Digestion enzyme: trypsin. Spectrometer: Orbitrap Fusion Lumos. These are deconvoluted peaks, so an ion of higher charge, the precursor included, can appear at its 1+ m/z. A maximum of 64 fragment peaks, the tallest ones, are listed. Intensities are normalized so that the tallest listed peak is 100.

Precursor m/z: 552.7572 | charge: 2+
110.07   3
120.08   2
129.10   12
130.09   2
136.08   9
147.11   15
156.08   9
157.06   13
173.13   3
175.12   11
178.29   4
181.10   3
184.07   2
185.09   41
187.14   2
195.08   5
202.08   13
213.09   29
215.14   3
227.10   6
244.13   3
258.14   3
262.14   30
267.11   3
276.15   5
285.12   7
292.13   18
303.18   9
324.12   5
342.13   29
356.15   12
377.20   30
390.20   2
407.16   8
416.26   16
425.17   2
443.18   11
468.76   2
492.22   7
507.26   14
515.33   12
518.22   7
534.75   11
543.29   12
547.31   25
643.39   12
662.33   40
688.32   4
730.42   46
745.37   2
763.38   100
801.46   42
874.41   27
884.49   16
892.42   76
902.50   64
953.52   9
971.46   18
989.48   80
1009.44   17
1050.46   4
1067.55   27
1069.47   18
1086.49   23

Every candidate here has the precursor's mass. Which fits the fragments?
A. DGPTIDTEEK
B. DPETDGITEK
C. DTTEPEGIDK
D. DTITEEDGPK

Best fit: B
The matched b and y ions number 3 for A, 11 for B, 3 for C and 2 for D.

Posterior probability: 0.99
Fragment ions: 147.11 -> y1; 276.15 -> y2; 377.20 -> y3; 547.31 -> y5; 662.33 -> y6; 763.38 -> y7; 892.42 -> y8; 989.48 -> y9; 213.09 -> b2; 342.13 -> b3; 443.18 -> b4; 129.10 -> y1-H2O; 130.09 -> y1-NH3; 258.14 -> y2-H2O; 745.37 -> y7-H2O; 874.41 -> y8-H2O; 971.46 -> y9-H2O; 195.08 -> b2-H2O; 324.12 -> b3-H2O; 425.17 -> b4-H2O; 185.09 -> a2; 187.14 -> int IT-CO; 215.14 -> int IT; 227.10 -> int PE